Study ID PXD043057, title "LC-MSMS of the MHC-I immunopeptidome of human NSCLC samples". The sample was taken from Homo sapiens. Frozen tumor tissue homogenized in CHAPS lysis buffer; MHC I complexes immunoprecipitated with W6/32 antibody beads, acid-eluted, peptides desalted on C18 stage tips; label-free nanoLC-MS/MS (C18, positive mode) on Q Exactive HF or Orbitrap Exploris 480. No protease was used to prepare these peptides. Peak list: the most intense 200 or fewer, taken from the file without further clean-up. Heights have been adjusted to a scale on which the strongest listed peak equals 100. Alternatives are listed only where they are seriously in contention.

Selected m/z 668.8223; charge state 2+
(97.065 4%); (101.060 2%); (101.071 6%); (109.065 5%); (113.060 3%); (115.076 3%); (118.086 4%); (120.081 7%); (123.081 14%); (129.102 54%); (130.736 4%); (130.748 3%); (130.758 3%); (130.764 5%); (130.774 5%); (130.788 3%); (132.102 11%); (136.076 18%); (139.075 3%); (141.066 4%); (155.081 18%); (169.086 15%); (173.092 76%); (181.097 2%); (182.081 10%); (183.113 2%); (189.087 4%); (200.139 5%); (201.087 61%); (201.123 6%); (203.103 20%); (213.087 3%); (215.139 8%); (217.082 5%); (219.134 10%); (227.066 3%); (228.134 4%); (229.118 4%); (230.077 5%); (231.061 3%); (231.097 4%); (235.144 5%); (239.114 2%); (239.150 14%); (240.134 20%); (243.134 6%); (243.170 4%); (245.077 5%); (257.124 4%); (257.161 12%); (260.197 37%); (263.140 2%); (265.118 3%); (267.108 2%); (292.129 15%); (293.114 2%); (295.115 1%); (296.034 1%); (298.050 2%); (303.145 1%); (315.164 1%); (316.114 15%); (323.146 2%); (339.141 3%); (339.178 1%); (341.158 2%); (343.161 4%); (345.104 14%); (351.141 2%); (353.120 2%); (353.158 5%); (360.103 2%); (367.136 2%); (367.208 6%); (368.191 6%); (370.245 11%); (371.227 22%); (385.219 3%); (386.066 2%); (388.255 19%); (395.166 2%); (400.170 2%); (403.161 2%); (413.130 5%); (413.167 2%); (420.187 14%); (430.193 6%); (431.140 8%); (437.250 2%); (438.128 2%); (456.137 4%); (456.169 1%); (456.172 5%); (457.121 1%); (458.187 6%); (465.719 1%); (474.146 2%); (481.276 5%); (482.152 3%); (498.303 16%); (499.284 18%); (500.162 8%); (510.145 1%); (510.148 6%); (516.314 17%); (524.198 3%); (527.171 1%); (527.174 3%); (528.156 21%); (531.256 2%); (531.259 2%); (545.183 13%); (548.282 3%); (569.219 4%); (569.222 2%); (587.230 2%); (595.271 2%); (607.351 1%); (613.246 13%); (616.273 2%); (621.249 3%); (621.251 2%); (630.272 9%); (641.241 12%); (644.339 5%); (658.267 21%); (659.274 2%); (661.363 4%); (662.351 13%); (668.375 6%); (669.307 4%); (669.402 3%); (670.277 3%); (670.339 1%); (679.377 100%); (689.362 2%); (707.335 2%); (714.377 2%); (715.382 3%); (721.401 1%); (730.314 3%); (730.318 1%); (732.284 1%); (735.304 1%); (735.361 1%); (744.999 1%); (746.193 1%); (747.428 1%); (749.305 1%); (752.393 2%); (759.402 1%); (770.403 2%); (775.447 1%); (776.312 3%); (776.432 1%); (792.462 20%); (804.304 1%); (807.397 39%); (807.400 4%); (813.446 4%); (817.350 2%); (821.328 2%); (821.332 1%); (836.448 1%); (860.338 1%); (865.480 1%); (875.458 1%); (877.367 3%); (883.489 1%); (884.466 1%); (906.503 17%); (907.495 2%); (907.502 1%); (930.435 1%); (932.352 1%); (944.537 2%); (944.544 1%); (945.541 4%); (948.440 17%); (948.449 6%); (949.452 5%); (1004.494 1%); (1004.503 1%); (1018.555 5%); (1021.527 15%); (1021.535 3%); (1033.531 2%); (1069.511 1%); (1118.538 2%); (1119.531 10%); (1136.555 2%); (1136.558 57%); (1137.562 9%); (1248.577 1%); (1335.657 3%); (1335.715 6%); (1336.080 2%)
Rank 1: AEDDNIYQQKI - very high, 99%
PTMs: none
Formula: C57H89N15O22
Monoisotopic mass: 1335.6307 Da
Explained intensity: 56%
Bonds covered: 9 of 10
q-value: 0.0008
From protein: Ubiquitin thioesterase OTUB1 (OTUB1, Q96FW1)
Residues: 62-72
Observed mass: 1335.630 Da
Assigned peaks:
| m/z | ion |
|---|---|
| 679.377 | y5 |
| 173.092 | a2 |
| 201.087 | b2 |
| 1136.558 | y9 |
| 260.197 | y2 |
| 371.227 | y3-NH3 |
| 658.267 | b6 |
| 528.156 | b5-NH3 |
| 792.462 | y6 |
| 388.255 | y3 |
| 499.284 | y4-NH3 |
| 136.076 | Imm-Y |
| 516.314 | y4 |
| 906.503 | y7 |
| 498.303 | y4-H2O |
| 292.129 | int(YQ) |
| 316.114 | b3 |
| 345.104 | int(DDN) |
| 420.187 | int(YQQ) |
| 662.351 | y5-NH3 |
| 545.183 | b5 |
| 641.241 | b6-NH3 |
| 257.161 | int(QK) |
| 370.245 | y3-H2O |
| 132.102 | y1 |
| 1119.531 | y9-NH3 |
| 1137.562 | y9 isotope |
| 630.272 | a6 |
| 431.140 | b4 |
| 458.187 | int(DDNI) |
| 101.071 | Imm-Q |
| 245.077 | int(ED) |
| 200.139 | int(NI-CO) |
| 230.077 | int(DN) |
| 217.082 | int(ED-CO) |
| 413.130 | b4-H2O |
| 257.124 | int(QQ) |
| 228.134 | int(NI) |
| 343.161 | int(DNI) |
| 243.170 | y2-NH3 |
| 385.219 | int(QQK) |
| 231.061 | int(DD) |
| 1021.535 | y8 |
| 227.066 | int(ED-H2O) |
| 548.282 | int(YQQK) |
| 527.174 | b5-H2O |
| 474.146 | int(EDDN) |
| 1118.538 | y9-H2O |
| 360.103 | int(EDD) |
| 659.274 | b6 isotope |
| 804.304 | b7-NH3 |
| 1004.503 | y8-NH3 |
| 1248.577 | y10-NH3 |
| 821.332 | b7 |
| 907.502 | y7 isotope |